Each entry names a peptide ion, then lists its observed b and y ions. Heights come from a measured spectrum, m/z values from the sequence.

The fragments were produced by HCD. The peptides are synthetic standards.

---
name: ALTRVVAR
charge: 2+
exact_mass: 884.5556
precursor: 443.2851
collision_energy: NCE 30
mz: [175.119,185.128,246.156,271.176,286.176,300.701,345.224,351.224,407.767,442.277,444.293,541.346,640.414,701.442,711.451]
i: [999,359,130,33,61,55,191,165,80,159,476,151,361,25,537]
annotation: ["y(1)","b(2)","y(2)","b(5) 2+","b(3)","y(5) 2+","y(3)","y(6) 2+","y(7) 2+","b(4)","y(4)","b(5)","b(6)","y(6)","b(7)"]

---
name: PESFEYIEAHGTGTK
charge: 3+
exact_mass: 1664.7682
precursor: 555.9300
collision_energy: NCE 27
mz: [147.113,227.103,300.659,314.135,336.177,457.241,463.251,538.772,590.246,600.310,602.269,603.293,671.347,676.828,720.344,753.309,784.865,800.390,1076.537]
i: [460,569,155,120,128,194,338,272,210,327,124,229,274,530,999,309,397,377,139]
annotation: ["y(1)","b(2)","y(6) 2+","b(3)","y(7) 2+","y(9) 2+","y(5)","y(10) 2+","b(5)","y(6)","b(10) 2+","y(11) 2+","y(7)","y(12) 2+","y(13) 2+","b(6)","y(14) 2+","y(8)","y(10)"]

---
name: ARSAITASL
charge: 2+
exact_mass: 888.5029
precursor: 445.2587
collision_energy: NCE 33
mz: [132.102,219.134,228.146,290.171,300.677,315.178,336.195,379.711,386.215,499.299,600.346,671.383,758.416]
i: [805,962,31,19,87,45,25,19,216,543,692,999,485]
annotation: ["y(1)","y(2)","b(2)","y(3)","b(6) 2+","b(3)","b(7) 2+","b(8) 2+","b(4)","b(5)","b(6)","b(7)","b(8)"]

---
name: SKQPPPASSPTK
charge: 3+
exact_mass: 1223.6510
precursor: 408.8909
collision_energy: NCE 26
mz: [147.113,269.653,318.179,344.187,344.193,345.213,392.714,441.240,441.246,519.277,538.298,590.314,687.367]
i: [64,245,94,457,457,372,357,655,655,458,110,552,999]
annotation: ["y(1)","b(5) 2+","b(6) 2+","y(7) 2+","b(3)","y(3)","y(8) 2+","y(9) 2+","b(4)","y(5)","b(5)","y(6)","y(7)"]

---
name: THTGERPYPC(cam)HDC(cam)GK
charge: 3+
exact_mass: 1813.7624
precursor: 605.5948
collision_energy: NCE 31
mz: [147.113,204.134,239.114,340.162,364.165,479.192,600.267,645.279,709.801,726.310,738.311,788.835,834.836,857.365,873.334,1133.450]
i: [16,35,411,47,165,53,124,13,12,59,226,999,47,12,62,20]
annotation: ["y(1)","y(2)","b(2)","b(3)","y(3)","y(4)","b(10) 2+","y(10) 2+","y(11) 2+","b(12) 2+","y(12) 2+","y(13) 2+","b(14) 2+","y(14) 2+","y(7)","y(9)"]

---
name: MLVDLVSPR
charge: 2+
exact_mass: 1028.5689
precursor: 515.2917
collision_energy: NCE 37
mz: [175.119,245.132,272.172,344.200,359.204,458.272,459.227,571.356,686.383,785.452,898.536]
i: [95,550,124,36,245,321,32,771,939,999,181]
annotation: ["y(1)","b(2)","y(2)","b(3)","y(3)","y(4)","b(4)","y(5)","y(6)","y(7)","y(8)"]

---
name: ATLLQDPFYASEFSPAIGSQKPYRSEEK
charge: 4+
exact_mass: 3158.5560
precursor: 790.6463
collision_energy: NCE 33
mz: [147.113,173.092,276.155,286.176,399.260,405.198,454.727,492.230,498.263,518.775,527.319,530.614,559.625,608.648,626.320,642.346,648.331,654.831,680.673,711.373,739.398,746.891,795.418,811.394,838.934,840.080,886.467,908.447,912.468,976.989,1020.505,1036.542,1049.530,1056.024,1120.567,1137.556,1164.601,1207.599,1211.090,1251.633,1259.616,1308.654,1317.130,1336.642,1421.738,1492.775,1589.828,1676.860]
i: [27,99,64,164,158,10,16,23,15,13,83,232,26,7,34,142,18,164,9,177,40,120,999,8,499,33,260,253,467,136,372,56,71,258,39,134,28,11,22,56,75,151,25,20,32,14,45,7]
annotation: ["y(1)","b(2)","y(2)","b(3)","b(4)","y(3)","y(7) 2+","y(4)","y(13) 3+","y(8) 2+","b(5)","y(14) 3+","y(15) 3+","y(16) 3+","y(10) 2+","b(6)","y(5)","y(11) 2+","y(18) 3+","y(12) 2+","b(7)","y(13) 2+","y(14) 2+","y(6)","y(15) 2+","y(22) 3+","b(8)","y(7)","y(16) 2+","y(17) 2+","y(18) 2+","y(8)","b(9)","y(19) 2+","b(10)","y(20) 2+","y(9)","b(11)","y(21) 2+","y(10)","y(22) 2+","y(11)","y(23) 2+","b(12)","y(12)","y(13)","y(14)","y(15)"]

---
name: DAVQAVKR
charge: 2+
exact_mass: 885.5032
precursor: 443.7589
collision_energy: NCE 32
mz: [175.119,187.071,286.140,301.193,303.214,350.727,386.245,402.282,473.319,485.235,601.378,700.446]
i: [262,506,124,158,92,256,110,130,586,29,999,245]
annotation: ["y(1)","b(2)","b(3)","y(5) 2+","y(2)","y(6) 2+","y(7) 2+","y(3)","y(4)","b(5)","y(5)","y(6)"]

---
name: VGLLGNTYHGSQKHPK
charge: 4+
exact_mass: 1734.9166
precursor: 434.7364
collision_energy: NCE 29
mz: [147.113,157.097,191.116,244.166,270.181,381.224,391.219,394.872,432.886,451.893,459.749,478.253,489.588,509.319,541.281,546.290,591.804,614.309,637.378,648.826,677.337,724.410,733.879,781.432,790.421,918.490,1081.554]
i: [58,94,13,293,74,59,19,14,11,38,119,11,160,11,100,23,128,6,20,162,999,16,648,99,10,68,7]
annotation: ["y(1)","b(2)","y(3) 2+","y(2)","b(3)","y(3)","y(7) 2+","y(10) 3+","y(11) 3+","y(12) 3+","y(8) 2+","b(9) 2+","y(13) 3+","y(4)","y(9) 2+","y(15) 3+","y(10) 2+","b(12) 2+","y(5)","y(11) 2+","y(12) 2+","y(6)","y(13) 2+","y(7)","y(14) 2+","y(8)","y(9)"]